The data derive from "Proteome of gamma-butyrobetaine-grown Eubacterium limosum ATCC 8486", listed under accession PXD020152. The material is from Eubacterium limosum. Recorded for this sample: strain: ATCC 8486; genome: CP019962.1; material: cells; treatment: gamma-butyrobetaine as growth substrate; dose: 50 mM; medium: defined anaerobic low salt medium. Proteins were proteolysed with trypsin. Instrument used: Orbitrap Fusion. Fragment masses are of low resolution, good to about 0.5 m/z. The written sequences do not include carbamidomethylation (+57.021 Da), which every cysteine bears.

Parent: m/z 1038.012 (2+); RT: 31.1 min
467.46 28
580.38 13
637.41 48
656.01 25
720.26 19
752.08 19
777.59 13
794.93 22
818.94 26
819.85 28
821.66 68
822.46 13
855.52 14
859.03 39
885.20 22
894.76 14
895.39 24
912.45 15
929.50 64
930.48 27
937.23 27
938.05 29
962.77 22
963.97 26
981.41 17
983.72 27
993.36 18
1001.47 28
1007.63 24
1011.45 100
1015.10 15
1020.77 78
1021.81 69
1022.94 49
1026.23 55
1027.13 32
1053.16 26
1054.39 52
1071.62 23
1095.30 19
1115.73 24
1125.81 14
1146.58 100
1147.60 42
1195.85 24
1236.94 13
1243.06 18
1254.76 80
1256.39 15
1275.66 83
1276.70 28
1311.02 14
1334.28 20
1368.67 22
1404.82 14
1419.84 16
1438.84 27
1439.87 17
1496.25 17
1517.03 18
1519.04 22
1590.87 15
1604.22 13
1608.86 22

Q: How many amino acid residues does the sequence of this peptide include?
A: Its length is 18 residues.

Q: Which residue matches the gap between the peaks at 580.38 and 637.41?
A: They sit 57.03 apart, and that matches glycine (G) (residue mass 57.02).

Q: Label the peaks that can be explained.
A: 1146.58 (y10); 1275.66 (y11); 1254.76 (b11); 821.66 (y7); 929.50 (b8); 637.41 (y5); 1147.60 (y10 13C); 938.05 (y16++); 467.46 (y3); 1276.70 (y11 13C); 1438.84 (b13); 930.48 (b8 13C); 1608.86 (b15); 885.20 (b16++); 1517.03 (y13); 1439.87 (b13 13C); 912.45 (b8-NH3); 1590.87 (b15-H2O); 822.46 (y7 13C); 580.38 (y4)

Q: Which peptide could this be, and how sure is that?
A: TVNEDLKEPLDALGICCK, probability 99%

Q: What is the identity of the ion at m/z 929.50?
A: The peak at m/z 929.50 comes from b8, that is, the first 8 residues (TVNEDLKE), charge 1+.

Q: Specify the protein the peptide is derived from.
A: Uncharacterized protein (B2M23_18505, A0AAC9QYF8), residues 40 to 57.